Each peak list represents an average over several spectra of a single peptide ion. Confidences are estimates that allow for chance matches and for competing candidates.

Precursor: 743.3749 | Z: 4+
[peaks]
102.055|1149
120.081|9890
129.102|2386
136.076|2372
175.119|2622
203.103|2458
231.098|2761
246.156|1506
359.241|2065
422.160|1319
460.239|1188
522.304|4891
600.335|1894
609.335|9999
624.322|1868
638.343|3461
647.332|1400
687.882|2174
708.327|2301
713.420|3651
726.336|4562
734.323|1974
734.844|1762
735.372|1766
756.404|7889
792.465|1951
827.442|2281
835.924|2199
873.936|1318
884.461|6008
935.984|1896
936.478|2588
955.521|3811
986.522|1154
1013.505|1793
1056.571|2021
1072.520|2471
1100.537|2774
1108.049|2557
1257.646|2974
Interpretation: KQITELPENQRWM[Oxidation]VTSEGAFSYLAR [almost certain, 98%]
Formula: C131H204N36O41S; Calculated monoisotopic mass: 2969.4705 Da; Order not fixed by the main ion series: K1-E5, P7-M13, V14-T15
Peak identities: 175.119 (y1), 246.156 (y2), 359.241 (y3), 522.304 (y4), 609.335 (y5), 756.404 (y6), 827.442 (y7), 884.461 (y8), 1013.505 (y9), 1100.537 (y10), 600.335 (b5), 713.420 (b6), 835.924 (b13(2+)), 935.984 (b15(2+)), 624.322 (b15(3+)), 1072.520 (b18(2+)), 1108.049 (b19(2+)), 120.081 (b2-18(2+)), 792.465 (b7-18), 203.103 (internal TE-28), 231.098 (internal TE), 102.055 (immonium E), 136.076 (immonium Y), 936.478 (b15(2+) M+1)

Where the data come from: Source organism: Escherichia coli. The fragmentation method was HCD.